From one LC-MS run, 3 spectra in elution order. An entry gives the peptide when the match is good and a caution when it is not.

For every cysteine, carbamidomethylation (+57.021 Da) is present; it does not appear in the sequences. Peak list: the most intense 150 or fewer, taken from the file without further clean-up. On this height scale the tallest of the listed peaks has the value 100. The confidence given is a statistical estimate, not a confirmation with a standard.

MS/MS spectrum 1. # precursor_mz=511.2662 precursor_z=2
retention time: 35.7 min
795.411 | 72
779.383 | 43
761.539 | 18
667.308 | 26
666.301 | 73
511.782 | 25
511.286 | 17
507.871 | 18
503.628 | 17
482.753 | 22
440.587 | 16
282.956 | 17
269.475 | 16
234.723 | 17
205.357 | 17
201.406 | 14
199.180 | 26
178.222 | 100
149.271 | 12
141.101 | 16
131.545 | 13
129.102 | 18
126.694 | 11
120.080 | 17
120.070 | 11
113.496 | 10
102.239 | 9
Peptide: no reliable match

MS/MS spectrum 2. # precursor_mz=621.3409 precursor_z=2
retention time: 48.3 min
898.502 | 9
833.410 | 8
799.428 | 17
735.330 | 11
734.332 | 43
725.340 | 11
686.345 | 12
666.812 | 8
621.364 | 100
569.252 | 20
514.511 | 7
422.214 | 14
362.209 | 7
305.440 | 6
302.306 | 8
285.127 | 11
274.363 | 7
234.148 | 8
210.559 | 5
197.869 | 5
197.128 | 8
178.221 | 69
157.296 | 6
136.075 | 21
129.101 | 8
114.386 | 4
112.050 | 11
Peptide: LTEVLTDSHVK
Conf.: 0.90
Runners-up: -
Modified residues: none; Bond coverage: 3 of 10; Protein match: Stalled ribosome sensor GCN1 (GCN1, Q92616)
Marked peaks:
ion	m/z
y7	799.428
y6	686.345
y8	898.502
b2-H2O	197.128
y1-H2O	129.101

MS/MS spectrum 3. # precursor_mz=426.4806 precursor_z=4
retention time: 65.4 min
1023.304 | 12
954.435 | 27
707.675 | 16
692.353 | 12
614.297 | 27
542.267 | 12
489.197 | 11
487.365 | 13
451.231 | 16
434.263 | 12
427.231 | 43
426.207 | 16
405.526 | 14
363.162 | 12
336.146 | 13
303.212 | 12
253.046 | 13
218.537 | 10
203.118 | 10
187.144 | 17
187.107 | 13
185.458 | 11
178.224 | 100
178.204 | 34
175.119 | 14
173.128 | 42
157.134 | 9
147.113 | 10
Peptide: none found

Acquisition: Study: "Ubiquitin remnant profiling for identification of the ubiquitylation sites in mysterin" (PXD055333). Organism of origin: Homo sapiens. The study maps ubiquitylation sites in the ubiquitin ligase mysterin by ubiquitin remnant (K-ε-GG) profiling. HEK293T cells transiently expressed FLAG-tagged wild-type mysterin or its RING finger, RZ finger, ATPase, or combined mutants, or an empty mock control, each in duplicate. Enzymatic digestion was performed using trypsin. Spectra were recorded on Orbitrap Fusion Lumos using HCD fragmentation.